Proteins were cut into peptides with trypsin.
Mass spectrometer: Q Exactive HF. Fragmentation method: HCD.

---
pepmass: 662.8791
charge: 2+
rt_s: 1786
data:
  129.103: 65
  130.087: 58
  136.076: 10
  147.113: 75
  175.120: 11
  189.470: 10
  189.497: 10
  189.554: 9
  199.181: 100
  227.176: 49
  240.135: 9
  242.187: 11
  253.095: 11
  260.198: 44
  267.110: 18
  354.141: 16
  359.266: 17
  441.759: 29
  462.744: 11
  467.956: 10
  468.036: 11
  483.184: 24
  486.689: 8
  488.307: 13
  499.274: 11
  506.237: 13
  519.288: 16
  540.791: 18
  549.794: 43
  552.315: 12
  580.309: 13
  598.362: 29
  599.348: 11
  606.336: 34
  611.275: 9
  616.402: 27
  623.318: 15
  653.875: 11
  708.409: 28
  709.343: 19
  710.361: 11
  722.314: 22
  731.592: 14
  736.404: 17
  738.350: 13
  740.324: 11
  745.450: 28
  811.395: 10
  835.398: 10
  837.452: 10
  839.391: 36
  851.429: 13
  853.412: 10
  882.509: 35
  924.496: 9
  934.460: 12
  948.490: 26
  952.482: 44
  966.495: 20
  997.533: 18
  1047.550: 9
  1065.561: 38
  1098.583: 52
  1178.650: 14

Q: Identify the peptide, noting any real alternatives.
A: QPEKPKEDLLK
How sure: near certain

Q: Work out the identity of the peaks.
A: y1 at 147.113; y1-H2O at 129.103; y1-NH3 at 130.087; b8 at 952.482; y2 at 260.198; b9 at 1065.561; y6 at 745.450; b6 at 708.409; b10 at 1178.650; y4 at 488.307; b5 at 580.309; a5 at 552.315; b8-H2O at 934.460; precursor-H2O++ at 653.875; y2-H2O at 242.187; y5-H2O at 599.348; b7 at 837.452; b9-H2O at 1047.550

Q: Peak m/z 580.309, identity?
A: The peak at m/z 580.309 comes from b5, that is, the first 5 residues (QPEKP), charge 1+.

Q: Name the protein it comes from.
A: Protein FAM83B (FAM83B, Q5T0W9), residues 695 to 705.